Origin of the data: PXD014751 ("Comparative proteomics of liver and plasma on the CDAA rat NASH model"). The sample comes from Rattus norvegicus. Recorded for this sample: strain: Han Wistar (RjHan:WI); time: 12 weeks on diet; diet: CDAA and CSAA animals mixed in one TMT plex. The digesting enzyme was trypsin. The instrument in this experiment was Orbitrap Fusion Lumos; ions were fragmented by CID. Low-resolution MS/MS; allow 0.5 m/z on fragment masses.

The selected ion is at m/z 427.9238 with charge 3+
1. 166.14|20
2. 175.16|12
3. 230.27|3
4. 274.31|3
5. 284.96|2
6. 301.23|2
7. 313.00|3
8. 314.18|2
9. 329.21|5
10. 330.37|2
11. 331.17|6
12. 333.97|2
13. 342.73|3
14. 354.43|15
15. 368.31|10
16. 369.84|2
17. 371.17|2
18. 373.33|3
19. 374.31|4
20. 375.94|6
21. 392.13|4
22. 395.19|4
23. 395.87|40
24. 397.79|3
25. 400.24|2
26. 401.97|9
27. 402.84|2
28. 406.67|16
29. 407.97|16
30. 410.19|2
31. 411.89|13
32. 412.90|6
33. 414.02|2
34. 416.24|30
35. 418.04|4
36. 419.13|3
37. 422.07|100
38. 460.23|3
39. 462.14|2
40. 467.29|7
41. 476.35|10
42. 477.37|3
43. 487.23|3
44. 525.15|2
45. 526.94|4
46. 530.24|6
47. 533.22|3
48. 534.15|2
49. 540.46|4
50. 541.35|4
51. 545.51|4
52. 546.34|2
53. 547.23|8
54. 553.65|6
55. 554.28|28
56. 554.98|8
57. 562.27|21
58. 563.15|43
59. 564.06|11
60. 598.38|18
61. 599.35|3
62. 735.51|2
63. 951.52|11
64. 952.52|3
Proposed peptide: (tmt)-VVLGHSERR (99%)
Molecular formula: C52[13C]4H97N18[15N]O15
Theoretical neutral mass: 1280.7516 Da
Precursor mass error: -1.6 ppm
Bonds covered: 7 of 8
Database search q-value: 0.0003
Order not fixed by the main ion series: V2-L3
Peak identities:
1. 166.14|20 y2 2+
2. 175.16|12 y1
3. 230.27|3 ?
4. 274.31|3 y4 2+
5. 284.96|2 ?
6. 301.23|2 ?
7. 313.00|3 ?
8. 314.18|2 ?
9. 329.21|5 b1
10. 330.37|2 ?
11. 331.17|6 y2
12. 333.97|2 ?
13. 342.73|3 y5 2+
14. 354.43|15 ?
15. 368.31|10 b5 2+
16. 369.84|2 ?
17. 371.17|2 ?
18. 373.33|3 ?
19. 374.31|4 ?
20. 375.94|6 ?
21. 392.13|4 ?
22. 395.19|4 ?
23. 395.87|40 ?
24. 397.79|3 ?
25. 400.24|2 ?
26. 401.97|9 ?
27. 402.84|2 ?
28. 406.67|16 ?
29. 407.97|16 ?
30. 410.19|2 ?
31. 411.89|13 b6 2+
32. 412.90|6 ?
33. 414.02|2 ?
34. 416.24|30 ?
35. 418.04|4 ?
36. 419.13|3 ?
37. 422.07|100 precursor-H2O 3+
38. 460.23|3 y3
39. 462.14|2 ?
40. 467.29|7 b7-H2O 2+
41. 476.35|10 b7 2+
42. 477.37|3 ?
43. 487.23|3 ?
44. 525.15|2 ?
45. 526.94|4 ?
46. 530.24|6 y4-NH3
47. 533.22|3 ?
48. 534.15|2 ?
49. 540.46|4 ?
50. 541.35|4 b3
51. 545.51|4 ?
52. 546.34|2 ?
53. 547.23|8 y4
54. 553.65|6 ?
55. 554.28|28 b8 2+
56. 554.98|8 ?
57. 562.27|21 ?
58. 563.15|43 ?
59. 564.06|11 ?
60. 598.38|18 b4
61. 599.35|3 b4 M+1
62. 735.51|2 b5
63. 951.52|11 b7
64. 952.52|3 b7 M+1